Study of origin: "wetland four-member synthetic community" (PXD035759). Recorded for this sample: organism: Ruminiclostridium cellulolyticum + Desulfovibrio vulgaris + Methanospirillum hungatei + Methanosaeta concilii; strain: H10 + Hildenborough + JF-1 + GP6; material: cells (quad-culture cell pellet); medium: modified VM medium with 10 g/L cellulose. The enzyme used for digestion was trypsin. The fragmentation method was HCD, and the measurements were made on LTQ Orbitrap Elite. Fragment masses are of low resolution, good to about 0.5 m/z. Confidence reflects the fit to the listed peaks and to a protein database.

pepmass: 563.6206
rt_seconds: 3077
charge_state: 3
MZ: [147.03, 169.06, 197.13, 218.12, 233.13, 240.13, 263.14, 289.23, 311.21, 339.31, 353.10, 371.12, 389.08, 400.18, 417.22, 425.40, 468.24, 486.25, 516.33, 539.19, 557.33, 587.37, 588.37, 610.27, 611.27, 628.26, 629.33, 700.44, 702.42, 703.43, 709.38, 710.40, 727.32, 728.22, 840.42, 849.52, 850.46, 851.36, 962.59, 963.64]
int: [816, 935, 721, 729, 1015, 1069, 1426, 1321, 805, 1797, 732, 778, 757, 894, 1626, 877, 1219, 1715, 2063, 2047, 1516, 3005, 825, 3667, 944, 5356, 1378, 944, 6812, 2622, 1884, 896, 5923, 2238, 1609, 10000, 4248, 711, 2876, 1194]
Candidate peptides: {"EGSDPAAVIFDAVQAAK": "99%"}
Elemental formula: C74H117N19O26; Calculated monoisotopic mass: 1687.8417 Da; Explained intensity: 89%; Bond coverage: 13 of 16; Protein: Signal recognition particle receptor FtsY (ftsY, B8I7R9); Location: 164-180; Precursor neutral mass: 1687.840 Da; Order taken from the database: E1-D4
Labelled peaks:
  147.03 y1
  218.12 y2
  289.23 y3
  417.22 y4
  516.33 y5
  587.37 y6
  702.42 y7
  849.52 y8
  425.40 y8²⁺
  962.59 y9
  389.08 b4
  486.25 b5
  557.33 b6
  628.26 b7
  727.32 b8
  840.42 b9
  400.18 y4-NH3
  169.06 b2-H2O
  371.12 b4-H2O
  468.24 b5-H2O
  539.19 b6-H2O
  610.27 b7-H2O
  709.38 b8-H2O
  588.37 y6+i
  611.27 b7-H2O+i
  629.33 b7+i
  703.43 y7+i
  710.40 b8-H2O+i
  728.22 b8+i
  850.46 y8+i
  963.64 y9+i